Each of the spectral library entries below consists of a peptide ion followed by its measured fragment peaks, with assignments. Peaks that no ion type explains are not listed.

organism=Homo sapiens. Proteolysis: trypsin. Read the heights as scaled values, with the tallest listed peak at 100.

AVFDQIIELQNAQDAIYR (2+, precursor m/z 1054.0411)
<pre>
1078.53,100 <y9>;
561.27,94 <b5>;
674.35,80 <b6>;
916.47,77 <b8>;
338.18,63 <y2>;
950.47,61 <y8>;
1433.73,57 <y12>;
451.27,41 <y3>;
787.44,39 <b7>;
522.30,38 <y4>;
1320.64,37 <y11>;
1061.50,34 <y9-NH3>;
836.42,29 <y7>;
504.24,28 <internal-FDQI>;
1157.62,25 <b10>;
657.32,19 <b6-NH3>;
765.39,19 <y6>;
888.48,19 <a8>;
318.18,16 <b3>;
637.32,13 <y5>
</pre>
Confidence: very strong